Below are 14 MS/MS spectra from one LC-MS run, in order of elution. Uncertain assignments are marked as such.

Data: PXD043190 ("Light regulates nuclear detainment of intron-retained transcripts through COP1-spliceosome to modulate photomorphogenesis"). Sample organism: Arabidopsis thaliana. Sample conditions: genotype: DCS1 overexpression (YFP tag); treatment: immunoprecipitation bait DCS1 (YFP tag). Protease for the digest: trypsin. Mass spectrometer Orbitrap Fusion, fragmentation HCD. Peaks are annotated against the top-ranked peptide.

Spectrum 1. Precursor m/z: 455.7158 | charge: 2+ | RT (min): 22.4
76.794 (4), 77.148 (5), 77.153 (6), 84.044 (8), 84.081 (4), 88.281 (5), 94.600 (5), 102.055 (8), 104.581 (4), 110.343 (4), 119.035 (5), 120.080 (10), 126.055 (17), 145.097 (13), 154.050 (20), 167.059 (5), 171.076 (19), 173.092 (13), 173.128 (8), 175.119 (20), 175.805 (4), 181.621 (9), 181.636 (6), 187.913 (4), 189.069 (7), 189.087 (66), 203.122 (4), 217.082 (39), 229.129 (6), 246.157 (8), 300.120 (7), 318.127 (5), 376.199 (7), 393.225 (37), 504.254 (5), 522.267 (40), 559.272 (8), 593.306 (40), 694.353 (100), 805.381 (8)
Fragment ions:
694.353  y(6)+
189.087  a(2)+
593.306  y(5)+
522.267  y(4)+
217.082  b(2)+
393.225  y(3)+
175.119  y(1)+
173.092  int TA
145.097  int TA-CO
120.080  Imm-F
246.157  y(2)+
805.381  y(7)-H2O+
102.055  Imm-E
84.044  Imm-E-H2O
376.199  y(3)-NH3+
300.120  b(3)-H2O+
229.129  y(2)-NH3+
318.127  b(3)+
504.254  y(4)-H2O+
Best hit: SETAEFAR
Confidence: very strong
Alternatives: none close

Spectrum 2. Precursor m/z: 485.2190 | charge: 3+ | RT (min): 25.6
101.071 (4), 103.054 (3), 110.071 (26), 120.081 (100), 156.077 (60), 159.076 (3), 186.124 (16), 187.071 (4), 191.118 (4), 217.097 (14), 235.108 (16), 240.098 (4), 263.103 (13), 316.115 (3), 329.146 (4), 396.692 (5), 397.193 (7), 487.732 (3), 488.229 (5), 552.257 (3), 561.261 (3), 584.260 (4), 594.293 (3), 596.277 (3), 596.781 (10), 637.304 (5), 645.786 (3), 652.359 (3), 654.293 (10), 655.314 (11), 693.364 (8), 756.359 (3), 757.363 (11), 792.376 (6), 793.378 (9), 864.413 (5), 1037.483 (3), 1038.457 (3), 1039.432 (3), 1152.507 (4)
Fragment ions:
120.081  Imm-F
156.077  y(1)+
110.071  Imm-H
235.108  a(2)+
263.103  b(2)+
655.314  y(7)+
792.376  y(8)+
637.304  y(7)-H2O+
396.692  y(8)++
329.146  int AEQ
101.071  Imm-Q
187.071  int DA
159.076  int DA-CO
316.115  int DAE
596.277  y(12)++
Best hit: FDAEQAHGANSGIH
Confidence: moderate
Alternatives: none close

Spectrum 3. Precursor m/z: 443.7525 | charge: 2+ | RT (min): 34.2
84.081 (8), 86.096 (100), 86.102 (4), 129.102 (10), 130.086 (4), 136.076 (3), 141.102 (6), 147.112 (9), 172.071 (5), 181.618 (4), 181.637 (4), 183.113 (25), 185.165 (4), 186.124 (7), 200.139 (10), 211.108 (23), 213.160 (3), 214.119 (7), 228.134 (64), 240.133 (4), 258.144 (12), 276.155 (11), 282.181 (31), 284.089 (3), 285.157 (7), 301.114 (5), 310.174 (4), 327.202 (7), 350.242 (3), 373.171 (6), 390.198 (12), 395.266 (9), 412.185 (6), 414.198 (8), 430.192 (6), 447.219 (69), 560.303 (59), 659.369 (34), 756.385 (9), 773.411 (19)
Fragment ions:
86.096  Imm-L/I
447.219  y(4)+
228.134  b(2)+
560.303  y(5)+
659.369  y(6)+
211.108  b(2)-NH3+
773.411  y(7)+
390.198  y(3)+
258.144  y(2)-H2O+
276.155  y(2)+
129.102  y(1)-H2O+
200.139  a(2)+
756.385  y(7)-NH3+
147.112  y(1)+
84.081  Imm-K-NH3
414.198  int LGNE
186.124  int NV-CO
327.202  b(3)+
285.157  int LGN
214.119  int NV
430.192  y(4)-NH3+
373.171  y(3)-NH3+
301.114  int GNE
172.071  int GN
130.086  y(1)-NH3+
185.165  int VL-CO
310.174  b(3)-NH3+
213.160  int VL
Best hit: LNVLGNEK
Confidence: very strong
Alternatives: none close

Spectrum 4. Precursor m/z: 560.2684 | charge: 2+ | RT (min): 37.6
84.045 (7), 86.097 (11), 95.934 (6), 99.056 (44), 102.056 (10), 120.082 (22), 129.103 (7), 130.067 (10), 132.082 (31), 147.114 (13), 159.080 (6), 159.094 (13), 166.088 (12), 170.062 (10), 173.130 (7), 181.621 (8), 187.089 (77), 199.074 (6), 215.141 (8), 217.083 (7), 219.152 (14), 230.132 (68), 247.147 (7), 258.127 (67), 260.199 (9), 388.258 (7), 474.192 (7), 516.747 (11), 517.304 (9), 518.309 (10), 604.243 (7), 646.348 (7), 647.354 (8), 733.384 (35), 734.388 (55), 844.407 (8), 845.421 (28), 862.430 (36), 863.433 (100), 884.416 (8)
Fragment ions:
230.132  a(2)+
258.127  b(2)+
862.430  y(7)+
733.384  y(6)+
159.094  Imm-W
147.114  y(1)+
86.097  Imm-L/I
102.056  Imm-E
517.304  y(4)+
260.199  y(2)+
844.407  y(7)-H2O+
646.348  y(5)+
388.258  y(3)+
84.045  Imm-E-H2O
474.192  int SEEQ
129.103  y(1)-H2O+
Best hit: AWESEEQLK
Confidence: very strong
Alternatives: none close

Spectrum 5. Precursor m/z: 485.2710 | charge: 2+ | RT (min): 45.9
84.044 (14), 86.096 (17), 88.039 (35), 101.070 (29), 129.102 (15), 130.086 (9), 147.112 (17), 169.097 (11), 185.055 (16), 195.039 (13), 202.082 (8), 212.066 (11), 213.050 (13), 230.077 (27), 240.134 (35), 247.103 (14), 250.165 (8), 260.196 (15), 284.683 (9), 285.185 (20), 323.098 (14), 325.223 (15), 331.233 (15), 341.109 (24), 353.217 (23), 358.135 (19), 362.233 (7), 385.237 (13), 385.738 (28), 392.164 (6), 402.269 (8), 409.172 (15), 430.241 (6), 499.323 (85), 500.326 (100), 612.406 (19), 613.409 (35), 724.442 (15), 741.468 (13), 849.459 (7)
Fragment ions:
499.323  y(5)+
88.039  a(1)+
240.134  int PAA
101.070  Imm-Q
230.077  b(2)+
341.109  b(3)-NH3+
353.217  int LPAA
358.135  b(3)+
612.406  y(6)+
147.112  y(1)+
86.096  Imm-L/I
129.102  y(1)-H2O+
260.196  y(2)+
331.233  y(3)+
84.044  Imm-Q-NH3
213.050  b(2)-NH3+
212.066  b(2)-H2O+
169.097  int PA
130.086  y(1)-NH3+
250.165  y(5)++
402.269  y(4)+
202.082  a(2)+
Best hit: DNQLPAALK
Confidence: very strong
Alternatives: none close

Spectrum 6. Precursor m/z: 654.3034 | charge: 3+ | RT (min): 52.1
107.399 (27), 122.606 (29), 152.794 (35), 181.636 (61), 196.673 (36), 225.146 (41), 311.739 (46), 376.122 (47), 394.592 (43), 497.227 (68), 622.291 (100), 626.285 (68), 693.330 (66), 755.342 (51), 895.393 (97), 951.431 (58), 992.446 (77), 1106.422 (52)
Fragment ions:
622.291  y(5)+
895.393  y(8)+
992.446  y(9)+
626.285  b(6)+
693.330  y(6)+
755.342  b(7)+
Best hit: SSTNHVELTPSDAGFQDR
Confidence: strong
Alternatives: none close

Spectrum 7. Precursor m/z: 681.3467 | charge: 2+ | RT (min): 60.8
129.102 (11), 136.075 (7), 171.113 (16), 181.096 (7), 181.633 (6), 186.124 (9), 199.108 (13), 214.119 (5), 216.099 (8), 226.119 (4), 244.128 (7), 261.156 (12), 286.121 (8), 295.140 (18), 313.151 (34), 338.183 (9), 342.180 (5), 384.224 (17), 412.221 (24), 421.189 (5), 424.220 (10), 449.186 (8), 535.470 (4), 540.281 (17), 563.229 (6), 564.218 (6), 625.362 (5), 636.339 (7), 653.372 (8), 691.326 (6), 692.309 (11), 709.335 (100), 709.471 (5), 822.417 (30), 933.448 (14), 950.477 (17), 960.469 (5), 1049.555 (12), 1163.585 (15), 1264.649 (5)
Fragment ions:
709.335  y(6)+
313.151  b(3)+
822.417  y(7)+
412.221  b(4)+
295.140  b(3)-H2O+
950.477  y(8)+
540.281  b(5)+
384.224  a(4)+
171.113  a(2)+
1163.585  y(10)+
933.448  y(8)-NH3+
199.108  b(2)+
1049.555  y(9)+
261.156  y(2)+
692.309  y(6)-NH3+
129.102  y(1)-H2O+
424.220  y(3)+
186.124  int NV-CO
216.099  int TN
286.121  int PGM
653.372  b(6)+
449.186  int PGMY
136.075  Imm-Y
636.339  b(6)-NH3+
181.096  b(2)-H2O+
244.128  y(2)-NH3+
563.229  int PGMYN
214.119  int NV
342.180  int NVQ
1264.649  y(11)+
Best hit: PTNVQLPGMYNK
Confidence: very strong
Alternatives: none close

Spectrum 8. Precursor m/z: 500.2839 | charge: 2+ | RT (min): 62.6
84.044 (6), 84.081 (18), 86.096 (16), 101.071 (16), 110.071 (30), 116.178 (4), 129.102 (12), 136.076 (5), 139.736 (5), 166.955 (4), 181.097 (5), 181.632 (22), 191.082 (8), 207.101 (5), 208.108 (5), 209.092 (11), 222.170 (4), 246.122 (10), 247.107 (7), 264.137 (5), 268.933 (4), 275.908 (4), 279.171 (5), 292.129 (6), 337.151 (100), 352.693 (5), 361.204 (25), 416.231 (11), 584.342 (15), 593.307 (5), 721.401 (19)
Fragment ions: no assignments
Best hit: unidentified

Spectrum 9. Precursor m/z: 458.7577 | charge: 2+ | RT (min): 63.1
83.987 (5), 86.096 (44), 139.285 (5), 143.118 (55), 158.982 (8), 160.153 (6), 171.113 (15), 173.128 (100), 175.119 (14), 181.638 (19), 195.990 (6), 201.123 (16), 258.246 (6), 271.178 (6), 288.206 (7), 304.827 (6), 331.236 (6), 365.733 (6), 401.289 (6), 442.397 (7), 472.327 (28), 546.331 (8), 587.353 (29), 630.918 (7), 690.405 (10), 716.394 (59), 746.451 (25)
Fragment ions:
173.128  a(2)+
716.394  y(6)+
86.096  Imm-L/I
587.353  y(5)+
472.327  y(4)+
201.123  b(2)+
175.119  y(1)+
288.206  y(2)+
271.178  y(2)-NH3+
401.289  y(3)+
Best hit: SLEDALIR
Confidence: very strong
Alternatives: none close

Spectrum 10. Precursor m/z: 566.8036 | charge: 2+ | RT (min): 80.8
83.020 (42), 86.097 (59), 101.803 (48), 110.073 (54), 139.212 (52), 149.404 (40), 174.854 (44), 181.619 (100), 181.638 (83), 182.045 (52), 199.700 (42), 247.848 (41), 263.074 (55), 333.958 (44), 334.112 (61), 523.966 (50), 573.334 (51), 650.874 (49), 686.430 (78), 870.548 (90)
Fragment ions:
870.548  y(8)+
686.430  y(6)+
334.112  b(3)+
86.097  Imm-L/I
263.074  b(2)+
Best hit: DM(ox)ALILDVAR
Confidence: moderate
Alternatives: none close

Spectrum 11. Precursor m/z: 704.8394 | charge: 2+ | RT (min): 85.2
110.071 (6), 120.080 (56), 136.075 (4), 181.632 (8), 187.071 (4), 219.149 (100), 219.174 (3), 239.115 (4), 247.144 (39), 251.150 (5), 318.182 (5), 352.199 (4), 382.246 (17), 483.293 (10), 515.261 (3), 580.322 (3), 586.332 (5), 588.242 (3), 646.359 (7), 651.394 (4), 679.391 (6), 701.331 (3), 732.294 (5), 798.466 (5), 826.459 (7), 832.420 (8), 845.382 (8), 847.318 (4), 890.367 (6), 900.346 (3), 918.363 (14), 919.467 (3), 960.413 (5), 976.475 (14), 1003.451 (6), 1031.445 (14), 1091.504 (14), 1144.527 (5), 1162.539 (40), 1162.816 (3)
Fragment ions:
219.149  a(2)+
120.080  Imm-F
1162.539  y(11)+
247.144  b(2)+
382.246  y(3)+
976.475  y(9)+
1091.504  y(10)+
483.293  y(4)+
832.420  y(7)+
646.359  y(5)+
110.071  Imm-H
251.150  int HL
1144.527  y(11)-H2O+
318.182  b(3)+
352.199  int THL
239.115  int TH
187.071  int AD
136.075  Imm-Y
515.261  int YTHL
Best hit: FVADGSGEYTHLL
Confidence: very strong
Alternatives: none close

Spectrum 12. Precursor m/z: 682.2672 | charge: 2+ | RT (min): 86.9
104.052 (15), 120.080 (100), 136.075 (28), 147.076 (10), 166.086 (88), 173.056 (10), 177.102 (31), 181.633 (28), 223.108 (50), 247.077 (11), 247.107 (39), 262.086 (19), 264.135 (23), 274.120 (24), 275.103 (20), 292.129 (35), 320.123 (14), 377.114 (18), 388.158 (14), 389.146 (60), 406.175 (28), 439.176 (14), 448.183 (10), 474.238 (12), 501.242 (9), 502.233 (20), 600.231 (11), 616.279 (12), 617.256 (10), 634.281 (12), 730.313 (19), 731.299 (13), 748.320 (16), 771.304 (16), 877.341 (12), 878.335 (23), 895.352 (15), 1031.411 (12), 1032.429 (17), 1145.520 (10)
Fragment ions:
120.080  Imm-F
166.086  y(1)+
389.146  b(3)-NH3+
223.108  y(2)+
292.129  b(2)+
406.175  b(3)+
136.075  Imm-Y
274.120  b(2)-H2O+
264.135  a(2)+
878.335  b(7)-NH3+
275.103  b(2)-NH3+
502.233  b(4)-NH3+
262.086  int NM(ox)
730.313  b(6)-H2O+
377.114  int DNM(ox)
748.320  b(6)+
895.352  b(7)+
104.052  Imm-M
388.158  b(3)-H2O+
320.123  y(3)-H2O+
731.299  b(6)-NH3+
877.341  b(7)-H2O+
634.281  b(5)+
616.279  b(5)-H2O+
247.077  int MD
617.256  b(5)-NH3+
173.056  int DG
501.242  b(4)-H2O+
Best hit: QYNLDNM(ox)MDGF
Confidence: very strong
Alternatives: none close

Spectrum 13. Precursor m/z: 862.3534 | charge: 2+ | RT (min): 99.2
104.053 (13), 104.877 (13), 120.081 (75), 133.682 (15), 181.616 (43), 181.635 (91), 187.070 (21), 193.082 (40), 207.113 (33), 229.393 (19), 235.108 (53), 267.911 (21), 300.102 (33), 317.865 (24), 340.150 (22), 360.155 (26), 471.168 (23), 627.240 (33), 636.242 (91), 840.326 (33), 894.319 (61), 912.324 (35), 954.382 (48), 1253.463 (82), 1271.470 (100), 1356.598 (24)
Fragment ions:
1271.470  b(14)+
636.242  b(14)++
1253.463  b(14)-H2O+
120.081  Imm-F
894.319  b(11)-H2O+
235.108  int FS
193.082  y(2)+
912.324  b(11)+
300.102  b(3)-H2O+
627.240  b(14)-H2O++
207.113  int FS-CO
360.155  int DPF
471.168  b(6)-H2O+
340.150  y(3)+
187.070  b(2)+
104.053  Imm-M
Best hit: EGMGGGGGGHDPFDIFSS
Confidence: strong
Alternatives: none close

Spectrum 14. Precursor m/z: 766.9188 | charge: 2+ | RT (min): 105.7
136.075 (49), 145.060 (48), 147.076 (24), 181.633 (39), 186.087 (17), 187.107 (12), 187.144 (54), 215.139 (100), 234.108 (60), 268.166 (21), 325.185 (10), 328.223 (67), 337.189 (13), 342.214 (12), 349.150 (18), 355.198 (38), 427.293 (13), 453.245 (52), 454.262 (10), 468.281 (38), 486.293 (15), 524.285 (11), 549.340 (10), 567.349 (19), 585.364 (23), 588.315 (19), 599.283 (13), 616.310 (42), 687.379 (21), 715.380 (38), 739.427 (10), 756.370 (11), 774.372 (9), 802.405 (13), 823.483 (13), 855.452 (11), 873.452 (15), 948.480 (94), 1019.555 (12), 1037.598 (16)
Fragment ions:
215.139  b(2)+
948.480  y(10)+
328.223  b(3)+
234.108  y(3)+
187.144  a(2)+
453.245  int PGLGQ
136.075  Imm-Y
145.060  int SG
616.310  int PGLGQY
355.198  int VSAP
147.076  y(2)+
585.364  b(6)+
268.166  int PGL
567.349  b(6)-H2O+
349.150  int GQY
186.087  int GQ
1037.598  b(11)+
427.293  b(4)+
187.107  int VS
739.427  b(8)+
325.185  int PGLG
Best hit: TLLVSAPGLGQYVSGA
Confidence: very strong
Alternatives: none close